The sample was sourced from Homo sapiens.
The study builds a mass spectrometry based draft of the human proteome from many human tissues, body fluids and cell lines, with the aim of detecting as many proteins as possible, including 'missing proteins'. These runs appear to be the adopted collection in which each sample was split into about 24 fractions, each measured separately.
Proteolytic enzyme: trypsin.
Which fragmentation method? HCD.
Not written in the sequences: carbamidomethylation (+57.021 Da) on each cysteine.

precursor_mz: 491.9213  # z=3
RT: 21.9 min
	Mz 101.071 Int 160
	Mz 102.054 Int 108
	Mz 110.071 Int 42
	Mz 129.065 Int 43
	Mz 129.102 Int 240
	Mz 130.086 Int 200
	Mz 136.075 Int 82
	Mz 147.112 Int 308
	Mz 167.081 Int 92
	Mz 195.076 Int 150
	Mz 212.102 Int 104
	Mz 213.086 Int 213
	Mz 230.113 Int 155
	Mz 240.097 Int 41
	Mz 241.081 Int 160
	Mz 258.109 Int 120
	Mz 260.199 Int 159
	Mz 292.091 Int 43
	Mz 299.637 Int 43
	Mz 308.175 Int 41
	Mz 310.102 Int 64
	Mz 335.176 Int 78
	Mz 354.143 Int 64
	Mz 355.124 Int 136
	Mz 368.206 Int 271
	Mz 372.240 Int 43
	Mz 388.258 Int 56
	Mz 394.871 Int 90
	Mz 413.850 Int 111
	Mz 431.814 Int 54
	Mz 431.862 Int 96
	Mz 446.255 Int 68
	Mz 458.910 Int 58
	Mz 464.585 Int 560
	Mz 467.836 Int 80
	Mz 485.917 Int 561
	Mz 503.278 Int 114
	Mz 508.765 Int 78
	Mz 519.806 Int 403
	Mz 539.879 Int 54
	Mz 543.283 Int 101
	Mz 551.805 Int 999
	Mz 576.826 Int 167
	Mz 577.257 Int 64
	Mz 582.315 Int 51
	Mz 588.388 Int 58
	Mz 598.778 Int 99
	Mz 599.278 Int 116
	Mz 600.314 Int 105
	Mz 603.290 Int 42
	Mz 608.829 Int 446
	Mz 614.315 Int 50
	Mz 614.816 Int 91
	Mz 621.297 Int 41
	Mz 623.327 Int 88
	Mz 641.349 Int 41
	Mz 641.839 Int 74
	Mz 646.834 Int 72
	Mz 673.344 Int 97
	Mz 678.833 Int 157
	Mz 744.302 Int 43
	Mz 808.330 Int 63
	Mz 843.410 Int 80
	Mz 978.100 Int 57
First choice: QENPNM[Oxidation]RLSQLK
How sure: very high, 99%
Precursor error: +1.0 ppm | Explained intensity: 64% | Cleavages seen: 8 of 11 | Taxon: Homo sapiens | Observed mass: 1472.742 Da
Fragment ions: y9++ 551.805, precursor-H2O+++ 485.917, y10++ 608.829, y9-CH4SO++ 519.806, y1 147.112, y9+++ 368.206, y1-H2O 129.102, y1-NH3 130.086, y10-CH4SO++ 576.826, b2-NH3 241.081, a1 101.071, y2 260.199, a2 230.113, b3-NH3 355.124, b2 258.109, b10-NH3++ 599.278, y8++ 503.278, Imm-E 102.054, y10-NH3++ 600.314, internal NP 212.102, y9-NH3++ 543.283, b10-H2O++ 598.778, y11++ 673.344, y7++ 446.255, b3-H2O 354.143, y3 388.258, y11-CH4SO++ 641.349, b2-H2O 240.097